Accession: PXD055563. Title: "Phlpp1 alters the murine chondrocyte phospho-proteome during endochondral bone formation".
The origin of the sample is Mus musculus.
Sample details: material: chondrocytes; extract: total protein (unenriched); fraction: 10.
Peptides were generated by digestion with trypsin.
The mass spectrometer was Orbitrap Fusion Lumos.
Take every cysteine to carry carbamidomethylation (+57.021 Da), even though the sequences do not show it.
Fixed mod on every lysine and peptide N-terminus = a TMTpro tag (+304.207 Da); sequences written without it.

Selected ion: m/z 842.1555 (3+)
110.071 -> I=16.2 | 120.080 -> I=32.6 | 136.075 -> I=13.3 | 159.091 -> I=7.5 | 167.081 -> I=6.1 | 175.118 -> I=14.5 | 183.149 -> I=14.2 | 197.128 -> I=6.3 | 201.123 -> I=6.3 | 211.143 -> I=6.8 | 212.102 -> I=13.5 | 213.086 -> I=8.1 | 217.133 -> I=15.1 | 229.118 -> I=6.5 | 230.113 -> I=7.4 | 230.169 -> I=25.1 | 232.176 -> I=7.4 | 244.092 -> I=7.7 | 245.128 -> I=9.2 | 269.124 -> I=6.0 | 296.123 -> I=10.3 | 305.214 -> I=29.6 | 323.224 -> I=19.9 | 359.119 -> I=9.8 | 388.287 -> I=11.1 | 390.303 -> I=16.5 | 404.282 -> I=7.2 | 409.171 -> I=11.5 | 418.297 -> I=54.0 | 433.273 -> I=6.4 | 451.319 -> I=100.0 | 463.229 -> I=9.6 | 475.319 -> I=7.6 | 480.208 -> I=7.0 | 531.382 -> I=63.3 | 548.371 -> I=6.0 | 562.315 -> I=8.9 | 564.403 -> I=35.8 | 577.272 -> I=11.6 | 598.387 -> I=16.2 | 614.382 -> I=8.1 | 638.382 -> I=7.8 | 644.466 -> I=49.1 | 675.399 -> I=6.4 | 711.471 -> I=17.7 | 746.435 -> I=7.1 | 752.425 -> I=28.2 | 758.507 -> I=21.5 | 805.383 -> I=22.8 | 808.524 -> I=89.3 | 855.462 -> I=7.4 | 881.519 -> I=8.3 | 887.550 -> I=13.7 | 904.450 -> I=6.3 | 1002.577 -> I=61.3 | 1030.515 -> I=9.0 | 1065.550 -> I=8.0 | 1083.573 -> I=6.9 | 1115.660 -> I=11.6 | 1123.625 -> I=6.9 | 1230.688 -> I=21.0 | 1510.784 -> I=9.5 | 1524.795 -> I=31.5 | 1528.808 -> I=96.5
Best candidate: LIINEDLDSGTQIPFIK
Estimated probability: 0.99
Molecular formula: C103[13C]14H192N22[15N]4O34
Precursor mass error: +0.1 ppm
Share of listed intensity explained: 58%
Bonds covered: 12 of 16
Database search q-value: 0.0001
Observed mass: 2523.445 Da
Explained peaks:
110.071 -> I=16.2 <?> | 120.080 -> I=32.6 <immonium F> | 136.075 -> I=13.3 <?> | 159.091 -> I=7.5 <?> | 167.081 -> I=6.1 <?> | 175.118 -> I=14.5 <?> | 183.149 -> I=14.2 <internal IP-CO> | 197.128 -> I=6.3 <?> | 201.123 -> I=6.3 <internal DL-CO> | 211.143 -> I=6.8 <internal IP> | 212.102 -> I=13.5 <internal TQ-H2O> | 213.086 -> I=8.1 <?> | 217.133 -> I=15.1 <internal PF-CO> | 229.118 -> I=6.5 <internal DL> | 230.113 -> I=7.4 <internal TQ> | 230.169 -> I=25.1 <?> | 232.176 -> I=7.4 <?> | 244.092 -> I=7.7 <internal NE> | 245.128 -> I=9.2 <internal PF> | 269.124 -> I=6.0 <?> | 296.123 -> I=10.3 <?> | 305.214 -> I=29.6 <intact tag> | 323.224 -> I=19.9 <?> | 359.119 -> I=9.8 <internal NED> | 388.287 -> I=11.1 <?> | 390.303 -> I=16.5 <a1> | 404.282 -> I=7.2 <?> | 409.171 -> I=11.5 <?> | 418.297 -> I=54.0 <b1> | 433.273 -> I=6.4 <?> | 451.319 -> I=100.0 <y1> | 463.229 -> I=9.6 <?> | 475.319 -> I=7.6 <?> | 480.208 -> I=7.0 <?> | 531.382 -> I=63.3 <b2> | 548.371 -> I=6.0 <?> | 562.315 -> I=8.9 <?> | 564.403 -> I=35.8 <y2> | 577.272 -> I=11.6 <?> | 598.387 -> I=16.2 <?> | 614.382 -> I=8.1 <?> | 638.382 -> I=7.8 <?> | 644.466 -> I=49.1 <b3> | 675.399 -> I=6.4 <?> | 711.471 -> I=17.7 <y3> | 746.435 -> I=7.1 <?> | 752.425 -> I=28.2 <?> | 758.507 -> I=21.5 <b4> | 805.383 -> I=22.8 <?> | 808.524 -> I=89.3 <y4> | 855.462 -> I=7.4 <?> | 881.519 -> I=8.3 <?> | 887.550 -> I=13.7 <b5> | 904.450 -> I=6.3 <?> | 1002.577 -> I=61.3 <b6> | 1030.515 -> I=9.0 <?> | 1065.550 -> I=8.0 <?> | 1083.573 -> I=6.9 <?> | 1115.660 -> I=11.6 <b7> | 1123.625 -> I=6.9 <?> | 1230.688 -> I=21.0 <b8> | 1510.784 -> I=9.5 <?> | 1524.795 -> I=31.5 <?> | 1528.808 -> I=96.5 <?>